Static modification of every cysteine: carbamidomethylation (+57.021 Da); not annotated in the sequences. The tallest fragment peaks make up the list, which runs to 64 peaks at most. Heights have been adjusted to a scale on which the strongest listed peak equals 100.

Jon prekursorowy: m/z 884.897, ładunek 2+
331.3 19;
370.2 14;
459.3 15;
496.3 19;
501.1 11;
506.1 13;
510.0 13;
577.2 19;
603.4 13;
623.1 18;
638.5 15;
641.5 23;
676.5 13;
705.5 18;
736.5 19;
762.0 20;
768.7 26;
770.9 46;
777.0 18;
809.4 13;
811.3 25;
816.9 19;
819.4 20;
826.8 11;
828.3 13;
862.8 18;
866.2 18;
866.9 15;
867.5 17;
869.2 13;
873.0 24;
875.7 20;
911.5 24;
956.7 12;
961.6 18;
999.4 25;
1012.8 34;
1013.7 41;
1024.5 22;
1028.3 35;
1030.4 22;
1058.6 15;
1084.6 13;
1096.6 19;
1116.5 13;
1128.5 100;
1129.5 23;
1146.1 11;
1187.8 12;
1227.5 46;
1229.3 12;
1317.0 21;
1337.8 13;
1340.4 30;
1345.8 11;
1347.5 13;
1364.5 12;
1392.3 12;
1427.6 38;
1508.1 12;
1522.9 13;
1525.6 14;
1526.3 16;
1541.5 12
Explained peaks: 331.3 = y_3; 1013.7 = y_9; 1128.5 = y_10; 1227.5 = y_11; 1340.4 = y_12; 1427.6 = y_13; 770.9 = y_14++; 641.5 = b_6; 1525.6 = b_14; 370.2 = y_4-H2O; 1030.4 = y_10-H3PO4
ID: EVLSLVDS[+79.9663]DDDLGSPK [low, 50%] or EVLSLVDSDDDLGS[+79.9663]PK [low, 45%]

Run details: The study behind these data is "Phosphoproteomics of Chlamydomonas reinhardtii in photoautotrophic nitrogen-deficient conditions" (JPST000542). Experimental condition: organism: Chlamydomonas reinhardtii; material: cells; medium: photoautotrophic, nitrogen-deficient, air with 5% CO2. The protease here was trypsin. For these measurements the instrument was LTQ Orbitrap. Fragment masses are of low resolution, good to about 0.5 m/z.